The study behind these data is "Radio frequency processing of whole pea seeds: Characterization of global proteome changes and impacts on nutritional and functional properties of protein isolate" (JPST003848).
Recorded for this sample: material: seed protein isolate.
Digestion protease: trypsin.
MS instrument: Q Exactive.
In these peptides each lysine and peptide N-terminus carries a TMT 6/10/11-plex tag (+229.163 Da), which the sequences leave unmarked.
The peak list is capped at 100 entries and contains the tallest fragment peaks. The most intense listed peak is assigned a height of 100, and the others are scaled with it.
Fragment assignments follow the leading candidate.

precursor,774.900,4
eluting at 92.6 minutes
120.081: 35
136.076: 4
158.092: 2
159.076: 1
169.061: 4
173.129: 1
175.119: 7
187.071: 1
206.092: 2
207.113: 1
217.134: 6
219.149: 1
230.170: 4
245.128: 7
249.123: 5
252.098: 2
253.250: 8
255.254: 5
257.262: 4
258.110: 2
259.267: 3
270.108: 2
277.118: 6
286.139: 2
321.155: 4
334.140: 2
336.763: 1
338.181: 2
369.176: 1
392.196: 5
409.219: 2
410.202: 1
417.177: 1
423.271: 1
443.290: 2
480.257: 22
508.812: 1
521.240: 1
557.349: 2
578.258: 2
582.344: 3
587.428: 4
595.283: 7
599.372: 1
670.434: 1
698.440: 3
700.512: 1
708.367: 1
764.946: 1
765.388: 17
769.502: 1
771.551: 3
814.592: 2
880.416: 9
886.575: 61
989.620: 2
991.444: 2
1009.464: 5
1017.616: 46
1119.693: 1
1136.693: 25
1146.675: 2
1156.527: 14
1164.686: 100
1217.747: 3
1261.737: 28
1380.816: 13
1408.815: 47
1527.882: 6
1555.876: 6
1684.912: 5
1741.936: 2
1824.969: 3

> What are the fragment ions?
175.12 = y1, 338.18 = y2, 409.22 = y3, 480.26 = y4, 595.28 = y5, 708.37 = y6, 765.39 = y7, 587.43 = b1, 700.51 = b2, 771.55 = b3, 886.58 = b4, 1017.62 = b5, 1164.69 = b6, 1261.74 = b7, 1408.82 = b8, 1555.88 = b9, 1684.91 = b10, 1741.94 = b11, 158.09 = y1-NH3, 321.16 = y2-NH3, 392.20 = y3-NH3, 578.26 = y5-NH3, 991.44 = y9-NH3, 1146.68 = b6-H2O, 1824.97 = b12-H2O, 989.62 = a5, 1136.69 = a6, 1380.82 = a8, 1527.88 = a9, 159.08 = internal GT, 187.07 = internal AD, 217.13 = internal FP-CO, 245.13 = internal FP, 249.12 = internal FE-CO, 258.11 = internal DAA, 277.12 = internal FE, 286.14 = internal GID, 334.14 = internal FEG, 521.24 = internal PFFE, 120.08 = imm(F), 136.08 = imm(Y), 230.17 = tag ion

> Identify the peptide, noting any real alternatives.
KIADMFPFFEGTVFENGIDAAYR (very likely, 90%)